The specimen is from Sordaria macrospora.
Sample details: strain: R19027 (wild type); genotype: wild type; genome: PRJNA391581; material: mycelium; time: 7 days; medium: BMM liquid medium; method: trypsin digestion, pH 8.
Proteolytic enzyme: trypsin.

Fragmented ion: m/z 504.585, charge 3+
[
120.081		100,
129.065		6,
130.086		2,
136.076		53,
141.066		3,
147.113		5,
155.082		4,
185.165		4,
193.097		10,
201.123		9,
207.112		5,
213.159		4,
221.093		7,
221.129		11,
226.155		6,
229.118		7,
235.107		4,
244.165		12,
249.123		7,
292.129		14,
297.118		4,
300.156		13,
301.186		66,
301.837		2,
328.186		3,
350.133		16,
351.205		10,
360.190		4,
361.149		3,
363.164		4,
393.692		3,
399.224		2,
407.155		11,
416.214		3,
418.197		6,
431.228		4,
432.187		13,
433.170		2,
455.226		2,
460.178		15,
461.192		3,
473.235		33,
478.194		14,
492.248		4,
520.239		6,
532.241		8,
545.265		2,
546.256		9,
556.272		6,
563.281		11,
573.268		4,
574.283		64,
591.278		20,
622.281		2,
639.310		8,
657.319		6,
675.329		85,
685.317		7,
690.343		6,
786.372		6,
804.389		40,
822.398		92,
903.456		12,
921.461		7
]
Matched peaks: {"y1 +K": 147.113, "y2 +P": 244.165, "y3 +G": 301.186, "y4 +D": 416.214, "y5 +G": 473.235, "y6 +T": 574.283, "y7 +T": 675.329, "y8 +F": 822.398, "y9 +V": 921.461, "b2 +AG": 129.065, "b3 +Y": 292.129, "b4 +A": 363.164, "b5 +D": 478.194, "b6 +L": 591.278, "b7 +V": 690.343, "y1-NH3": 130.086, "y2-H2O": 226.155, "y5-H2O": 455.226, "y6-H2O": 556.272, "y7-H2O": 657.319, "y8-H2O": 804.389, "y9-H2O": 903.456, "b5-H2O": 460.178, "b6-H2O": 573.268, "a6": 563.281, "int GP": 155.082, "int LV-CO": 185.165, "int GY-CO": 193.097, "int DL-CO": 201.123, "int YA-CO": 207.112, "int LV": 213.159, "int GY": 221.093, "int FT-CO": 221.129, "int DL": 229.118, "int YA": 235.107, "int FT": 249.123, "int ADL": 300.156, "int DLV": 328.186, "int YAD": 350.133, "int ADLV": 399.224, "int GYAD": 407.155, "Imm-F": 120.081, "Imm-Y": 136.076}
Leading candidate: AGYADLVFTTGDGPK
Match confidence: 0.99
Molecular formula: C68H102N16O23
Explained intensity: 88%
Cleavages seen: 13 of 14
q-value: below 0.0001
Measured neutral mass: 1510.733 Da
Order not shown by the fragments: A1-G2